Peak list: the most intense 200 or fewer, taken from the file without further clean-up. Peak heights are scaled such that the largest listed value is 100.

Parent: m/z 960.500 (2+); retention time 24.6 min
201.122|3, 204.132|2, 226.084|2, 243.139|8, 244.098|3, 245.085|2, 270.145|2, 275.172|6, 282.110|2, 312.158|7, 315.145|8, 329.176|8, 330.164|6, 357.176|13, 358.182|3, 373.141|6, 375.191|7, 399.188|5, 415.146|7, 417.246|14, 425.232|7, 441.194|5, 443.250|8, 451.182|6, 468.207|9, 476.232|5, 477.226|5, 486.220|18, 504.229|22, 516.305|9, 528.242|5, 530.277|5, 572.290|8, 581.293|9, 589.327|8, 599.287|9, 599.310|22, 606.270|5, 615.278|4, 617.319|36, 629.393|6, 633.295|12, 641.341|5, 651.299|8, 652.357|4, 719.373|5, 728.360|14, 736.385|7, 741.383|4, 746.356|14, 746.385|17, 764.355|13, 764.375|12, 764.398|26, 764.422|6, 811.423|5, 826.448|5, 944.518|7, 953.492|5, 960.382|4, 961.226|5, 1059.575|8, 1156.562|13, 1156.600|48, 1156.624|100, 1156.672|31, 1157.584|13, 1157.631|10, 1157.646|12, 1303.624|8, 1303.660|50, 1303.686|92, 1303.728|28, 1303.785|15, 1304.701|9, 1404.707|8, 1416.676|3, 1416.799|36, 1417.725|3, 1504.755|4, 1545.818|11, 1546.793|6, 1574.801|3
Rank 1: SSSIEIFPDSDILVAAAGK [0.99]
Mods: none
Explained intensity: 54%
Interpreted peaks: y12 (1156.624), y13 (1303.686), y14 (1416.799), b6 (617.319), y15-H2O++ (764.398), b6-H2O (599.310), b5 (504.229), b5-H2O (486.220), b7-H2O (746.385), y5 (417.246), b4-H2O (357.176), b7 (764.375), y15 (1545.818), y12 13C (1157.631), y6 (516.305), internal SIEI (443.250), b13 (1404.707), y4-NH3 (329.176), y11 (1059.575), internal SIE-H2O (312.158), b4 (375.191), internal PDSD (415.146), a7 (736.385), internal SIE (330.164), a15 (1546.793), y3 (275.172), y7 (629.393), a5 (476.232), y13++ (652.357), b15 (1574.801), internal SI (201.122), b4-H2O 13C (358.182), y2 (204.132)

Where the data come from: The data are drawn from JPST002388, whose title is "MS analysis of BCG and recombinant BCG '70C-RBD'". The study checks expression of a recombinant fusion protein (MPB70 C-terminal region with the SARS-CoV-2 spike receptor-binding domain) in Mycobacterium bovis BCG. Culture filtrate and cell lysate of parental BCG and recombinant BCG 70C-RBD were separated by SDS-PAGE, and bands near 40 and 60 kDa were analysed by LC-MS/MS. Experimental condition: organism: Mycobacterium bovis BCG; medium: Sauton medium; extract: SDS-PAGE gel band, in-gel trypsin digest. Digestion enzyme: trypsin. Which instrument? TripleTOF 5600.